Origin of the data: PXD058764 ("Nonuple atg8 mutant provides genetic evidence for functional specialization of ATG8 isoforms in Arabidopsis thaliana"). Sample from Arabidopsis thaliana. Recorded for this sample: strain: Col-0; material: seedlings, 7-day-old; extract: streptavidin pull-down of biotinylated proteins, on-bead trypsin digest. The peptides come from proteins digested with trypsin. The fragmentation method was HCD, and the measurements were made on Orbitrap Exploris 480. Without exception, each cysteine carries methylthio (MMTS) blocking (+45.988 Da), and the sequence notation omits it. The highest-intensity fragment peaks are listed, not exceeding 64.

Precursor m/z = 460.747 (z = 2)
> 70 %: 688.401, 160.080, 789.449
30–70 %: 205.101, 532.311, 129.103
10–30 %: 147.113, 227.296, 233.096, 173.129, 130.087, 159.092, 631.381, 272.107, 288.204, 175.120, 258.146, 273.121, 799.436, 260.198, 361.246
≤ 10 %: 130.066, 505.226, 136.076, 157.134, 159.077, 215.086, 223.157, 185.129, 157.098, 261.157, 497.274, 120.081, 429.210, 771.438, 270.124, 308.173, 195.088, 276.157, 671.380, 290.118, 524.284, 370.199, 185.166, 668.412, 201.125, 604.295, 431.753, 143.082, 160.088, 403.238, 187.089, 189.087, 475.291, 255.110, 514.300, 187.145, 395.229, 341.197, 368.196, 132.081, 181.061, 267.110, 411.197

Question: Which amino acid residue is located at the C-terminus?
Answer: Lysine, symbol K.

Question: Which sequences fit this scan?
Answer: MTGVGNTLK (prob. 0.99)

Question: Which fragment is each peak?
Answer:
- 688.40: y7+
- 789.45: y8+
- 205.10: a2+
- 532.31: y5+
- 129.10: y1-H2O+
- 147.11: y1+
- 233.10: b2+
- 130.09: y1-NH3+
- 631.38: y6+
- 272.11: b3-H2O+
- 258.15: y5-NH3++
- 273.12: int. GNT
- 260.20: y2+
- 361.25: y3+
- 159.08: int. TG
- 215.09: b2-H2O+
- 157.10: int. GV
- 771.44: y8-H2O+
- 671.38: y7-NH3+
- 290.12: b3+
- 475.29: y4+
- 255.11: int. GNT-H2O
- 514.30: y5-H2O+
- 395.23: y8++

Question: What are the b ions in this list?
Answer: b2 and b3.

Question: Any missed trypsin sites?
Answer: There are none.

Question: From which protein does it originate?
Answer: AT-rich interactive domain-containing protein 4 (ARID4, Q6NQ79), residues 647 to 655; the same sequence is also encoded elsewhere (other genes: 3).

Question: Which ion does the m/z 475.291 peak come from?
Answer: m/z 475.291 is due to y4+, that is, the last 4 residues (NTLK), charge 1+.